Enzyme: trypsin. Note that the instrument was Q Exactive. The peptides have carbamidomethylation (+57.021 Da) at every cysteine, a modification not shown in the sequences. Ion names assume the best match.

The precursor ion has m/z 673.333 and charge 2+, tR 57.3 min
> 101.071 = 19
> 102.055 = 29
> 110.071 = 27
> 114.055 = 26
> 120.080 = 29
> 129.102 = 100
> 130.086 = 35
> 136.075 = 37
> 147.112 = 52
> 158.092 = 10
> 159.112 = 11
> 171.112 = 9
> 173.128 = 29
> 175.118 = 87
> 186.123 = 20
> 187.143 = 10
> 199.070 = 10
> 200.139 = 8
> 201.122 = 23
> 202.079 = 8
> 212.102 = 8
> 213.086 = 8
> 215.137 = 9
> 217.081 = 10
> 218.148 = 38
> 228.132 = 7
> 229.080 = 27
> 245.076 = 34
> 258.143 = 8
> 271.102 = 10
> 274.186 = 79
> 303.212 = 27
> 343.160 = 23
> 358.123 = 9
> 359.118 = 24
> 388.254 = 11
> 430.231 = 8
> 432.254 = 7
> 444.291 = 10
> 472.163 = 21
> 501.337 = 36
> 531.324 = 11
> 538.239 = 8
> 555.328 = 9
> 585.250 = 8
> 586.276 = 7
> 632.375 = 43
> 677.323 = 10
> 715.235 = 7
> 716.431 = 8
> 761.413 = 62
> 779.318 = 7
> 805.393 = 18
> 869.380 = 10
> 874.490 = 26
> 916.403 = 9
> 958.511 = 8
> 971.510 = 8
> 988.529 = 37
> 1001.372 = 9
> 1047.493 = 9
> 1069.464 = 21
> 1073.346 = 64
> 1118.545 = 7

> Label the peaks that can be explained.
175.12  y1 +R
303.21  y2 +K
432.25  y3 +E
531.32  y4 +V
632.38  y5 +T
761.41  y6 +E
874.49  y7 +L
988.53  y8 +N
114.06  b1 +(+42.01)-A
229.08  b2 +D
358.12  b3 +E
472.16  b4 +N
585.25  b5 +L
586.28  b10++
158.09  y1-NH3
971.51  y8-NH3
359.12  int DEN
102.06  Imm-E

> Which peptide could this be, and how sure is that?
(+42.01)-ADENLETVEKR
Certainty: very strong

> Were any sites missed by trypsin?
Total missed: 1 (after K10).